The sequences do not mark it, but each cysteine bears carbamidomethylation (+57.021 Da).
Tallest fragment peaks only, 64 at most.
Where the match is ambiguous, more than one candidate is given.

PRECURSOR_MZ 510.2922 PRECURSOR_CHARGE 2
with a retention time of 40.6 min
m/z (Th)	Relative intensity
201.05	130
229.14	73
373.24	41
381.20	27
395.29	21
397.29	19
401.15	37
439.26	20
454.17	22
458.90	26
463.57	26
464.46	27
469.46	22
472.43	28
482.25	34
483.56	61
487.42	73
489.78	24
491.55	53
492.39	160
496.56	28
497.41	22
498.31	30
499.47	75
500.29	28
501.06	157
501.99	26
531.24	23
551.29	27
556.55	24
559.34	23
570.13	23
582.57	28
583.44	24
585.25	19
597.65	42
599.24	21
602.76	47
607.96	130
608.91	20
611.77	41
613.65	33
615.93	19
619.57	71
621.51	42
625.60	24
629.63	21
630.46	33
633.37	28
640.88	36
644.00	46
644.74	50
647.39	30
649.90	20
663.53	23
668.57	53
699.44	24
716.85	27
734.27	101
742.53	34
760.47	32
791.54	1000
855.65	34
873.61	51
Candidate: DLGDFVILK
Reliability: very strong, 99%
Modifications: none
Elemental formula: C48H78N10O14
Mass error: -0.0 ppm
Explained intensity: 45%
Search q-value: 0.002
Matched peaks:
472.43: y4+
734.27: y6+
791.54: y7+
229.14: b2+
401.15: b4+
647.39: b6+
760.47: b7+
873.61: b8+
201.05: a2+
501.06: p-H2O++

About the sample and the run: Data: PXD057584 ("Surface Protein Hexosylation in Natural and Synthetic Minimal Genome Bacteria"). Organisms in this study: Mycoplasmoides genitalium G37 and Mycoplasma mycoides subsp. capri str. GM12. Conditions of this sample: strain: JCVI-Syn3A; material: membrane-enriched cell fraction; genotype: synthetic minimal genome; medium: SP4 medium with 3 mg/mL maltose; time: stationary phase; extract: trypsin/Lys-C digest, C18 cleanup. The digestion used trypsin. These spectra were measured on LTQ Orbitrap Velos Pro. Low-resolution MS/MS; allow 0.5 m/z on fragment masses.